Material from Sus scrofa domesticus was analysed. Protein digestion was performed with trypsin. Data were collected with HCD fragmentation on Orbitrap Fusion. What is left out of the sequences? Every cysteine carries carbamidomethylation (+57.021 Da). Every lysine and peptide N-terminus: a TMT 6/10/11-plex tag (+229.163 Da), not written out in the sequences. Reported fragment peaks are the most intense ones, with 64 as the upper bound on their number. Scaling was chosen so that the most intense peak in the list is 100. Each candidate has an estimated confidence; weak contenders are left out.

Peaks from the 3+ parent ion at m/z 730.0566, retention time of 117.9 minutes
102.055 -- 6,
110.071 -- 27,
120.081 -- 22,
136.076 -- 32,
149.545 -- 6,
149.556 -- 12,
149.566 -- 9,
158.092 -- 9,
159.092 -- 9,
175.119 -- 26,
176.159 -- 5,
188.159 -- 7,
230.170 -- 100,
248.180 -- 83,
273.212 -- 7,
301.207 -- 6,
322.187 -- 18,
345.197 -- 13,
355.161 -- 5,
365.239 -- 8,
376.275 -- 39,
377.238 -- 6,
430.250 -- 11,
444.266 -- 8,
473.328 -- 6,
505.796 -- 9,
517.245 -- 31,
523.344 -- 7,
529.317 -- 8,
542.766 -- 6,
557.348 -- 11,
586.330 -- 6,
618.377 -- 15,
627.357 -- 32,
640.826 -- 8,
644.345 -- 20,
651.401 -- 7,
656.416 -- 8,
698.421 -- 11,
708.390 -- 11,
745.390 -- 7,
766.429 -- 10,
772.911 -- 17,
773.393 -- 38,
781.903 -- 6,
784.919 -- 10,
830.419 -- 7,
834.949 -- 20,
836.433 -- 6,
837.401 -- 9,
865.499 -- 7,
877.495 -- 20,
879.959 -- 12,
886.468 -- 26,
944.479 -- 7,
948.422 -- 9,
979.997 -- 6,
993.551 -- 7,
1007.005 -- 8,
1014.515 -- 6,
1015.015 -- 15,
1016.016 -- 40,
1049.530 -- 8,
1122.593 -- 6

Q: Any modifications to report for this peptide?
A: Nope.

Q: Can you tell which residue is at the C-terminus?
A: Arginine, R.

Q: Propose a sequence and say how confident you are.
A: AEVDELYEQVRPLGQGR
Chance of being right: 99%

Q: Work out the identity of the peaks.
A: y1 175.119, y6 627.357, y9²⁺ 505.796, y12²⁺ 708.390, y13²⁺ 772.911, y14²⁺ 830.419, y15²⁺ 879.959, y16²⁺ 944.479, b1 301.207, b2 430.250, b3 529.317, b4 644.345, b5 773.393, b6 886.468, b7 1049.530, y1-NH3 158.092, y7-NH3 766.429, y8-NH3 865.499, y9-NH3 993.551, y10-NH3 1122.593, a1 273.212, a5 745.390, Imm-E 102.055, Imm-Y 136.076, intact tag 230.170

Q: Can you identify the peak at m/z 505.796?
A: The peak at m/z 505.796 belongs to y9²⁺, i.e. the last 9 residues (QVRPLGQGR), charge 2+.

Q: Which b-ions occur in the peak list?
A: b1, b2, b3, b4, b5, b6 and b7.

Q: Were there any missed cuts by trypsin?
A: No missed sites.